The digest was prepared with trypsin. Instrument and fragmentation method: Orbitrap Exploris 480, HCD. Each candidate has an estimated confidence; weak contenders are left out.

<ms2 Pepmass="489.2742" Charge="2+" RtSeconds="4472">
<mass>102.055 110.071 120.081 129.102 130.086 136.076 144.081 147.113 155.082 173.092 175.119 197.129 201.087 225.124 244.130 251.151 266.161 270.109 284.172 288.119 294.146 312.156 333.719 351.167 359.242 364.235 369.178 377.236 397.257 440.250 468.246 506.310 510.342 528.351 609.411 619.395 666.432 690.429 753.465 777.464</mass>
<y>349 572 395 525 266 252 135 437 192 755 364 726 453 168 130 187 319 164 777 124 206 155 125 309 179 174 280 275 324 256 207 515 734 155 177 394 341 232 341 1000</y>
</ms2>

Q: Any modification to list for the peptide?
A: No.

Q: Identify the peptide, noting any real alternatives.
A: AESALFLAR
Probability correct: 99%

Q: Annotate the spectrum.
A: y1+ 175.119; y3+ 359.242; y4+ 506.310; y5+ 619.395; y6+ 690.429; y7+ 777.464; b2+ 201.087; b3+ 288.119; b3-H2O+ 270.109; a2+ 173.092; immonium E 102.055; immonium F 120.081

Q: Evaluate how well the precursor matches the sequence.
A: m/z calculated: 489.2744. Resulting error: -0.3 ppm.

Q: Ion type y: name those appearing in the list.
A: y1, y3, y4, y5, y6 and y7.

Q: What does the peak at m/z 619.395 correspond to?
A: The ion observed at m/z 619.395 is y5+. It represents the last 5 residues (LFLAR), charge 1+.